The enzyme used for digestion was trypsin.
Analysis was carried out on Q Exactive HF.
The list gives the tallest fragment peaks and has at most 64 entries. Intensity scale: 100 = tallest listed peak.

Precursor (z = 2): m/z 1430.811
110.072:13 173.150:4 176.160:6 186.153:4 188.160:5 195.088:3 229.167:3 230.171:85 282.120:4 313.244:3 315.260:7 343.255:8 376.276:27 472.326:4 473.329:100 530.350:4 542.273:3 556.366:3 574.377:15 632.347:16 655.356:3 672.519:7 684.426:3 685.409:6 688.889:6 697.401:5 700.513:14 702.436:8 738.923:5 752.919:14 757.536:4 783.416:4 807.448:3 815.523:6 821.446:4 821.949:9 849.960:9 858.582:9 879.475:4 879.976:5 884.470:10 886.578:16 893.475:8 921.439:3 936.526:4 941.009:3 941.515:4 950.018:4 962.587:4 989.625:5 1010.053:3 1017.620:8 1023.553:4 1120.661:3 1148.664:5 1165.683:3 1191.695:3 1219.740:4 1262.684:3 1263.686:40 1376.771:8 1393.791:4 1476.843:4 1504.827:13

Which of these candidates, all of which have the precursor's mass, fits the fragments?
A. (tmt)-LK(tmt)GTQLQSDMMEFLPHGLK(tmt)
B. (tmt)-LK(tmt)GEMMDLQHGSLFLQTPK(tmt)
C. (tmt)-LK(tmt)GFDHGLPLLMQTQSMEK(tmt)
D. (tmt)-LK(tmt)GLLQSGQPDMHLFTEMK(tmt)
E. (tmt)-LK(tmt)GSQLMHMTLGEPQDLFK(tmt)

Answer: B, (tmt)-LK(tmt)GEMMDLQHGSLFLQTPK(tmt). Matches (b and y ions) = 5 for A, 21 for B, 4 for C, 5 for D and 6 for E.

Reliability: confident
Matched peaks: {"473.329": "y2", "230.171": "tag ion", "1263.686": "b7", "376.276": "y1", "886.578": "b4", "574.377": "y3", "752.919": "b9(2+)", "700.513": "b2", "1504.827": "b9", "110.072": "imm H", "884.470": "b12-H2O(2+)", "858.582": "a4", "849.960": "b11(2+)", "702.436": "y4", "1017.620": "b5", "343.255": "b1", "893.475": "b12(2+)", "1376.771": "b8", "315.260": "a1", "672.519": "a2", "815.523": "y5", "685.409": "y4-NH3", "1148.664": "b6", "989.625": "a5", "950.018": "b13(2+)", "962.587": "y6", "1476.843": "a9", "821.446": "b10(2+)", "941.515": "b13-H2O(2+) iso1", "282.120": "internal HGS", "1023.553": "b14(2+)", "757.536": "b3", "195.088": "internal HG", "941.009": "b13-H2O(2+)", "556.366": "y3-H2O", "684.426": "y4-H2O", "1120.661": "a6"}